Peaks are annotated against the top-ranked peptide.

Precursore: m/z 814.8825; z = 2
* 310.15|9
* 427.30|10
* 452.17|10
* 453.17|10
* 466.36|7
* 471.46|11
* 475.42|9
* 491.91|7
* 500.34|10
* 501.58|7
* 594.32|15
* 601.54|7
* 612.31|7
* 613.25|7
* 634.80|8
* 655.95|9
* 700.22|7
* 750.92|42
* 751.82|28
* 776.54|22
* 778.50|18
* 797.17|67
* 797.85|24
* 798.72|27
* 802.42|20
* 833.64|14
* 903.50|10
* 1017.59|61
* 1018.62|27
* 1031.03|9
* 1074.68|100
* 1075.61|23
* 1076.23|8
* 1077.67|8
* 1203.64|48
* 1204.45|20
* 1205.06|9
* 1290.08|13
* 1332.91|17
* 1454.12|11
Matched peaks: 776.54 (y6) | 833.64 (y7 +G) | 1017.59 (y9 +PS) | 1074.68 (y10 +G) | 1203.64 (y11 +E) | 1332.91 (y12 +E) | 750.92 (y14^2 +PA) | 612.31 (b7) | 903.50 (y8-17) | 500.34 (y9-18^2) | 594.32 (b7-18) | 778.50 (b9-18) | 1018.62 (y9 iso1) | 1075.61 (y10 iso1) | 1204.45 (y11 iso1)
ID: AGPAEEGPSGPM(diox)EVLR
P(correct): 35%
Also possible: n/a

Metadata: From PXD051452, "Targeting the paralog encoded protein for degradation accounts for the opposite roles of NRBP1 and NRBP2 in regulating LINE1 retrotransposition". Organism(s): Homo sapiens. Digest: trypsin. The fragment scans are low resolution (about ±0.5 m/z).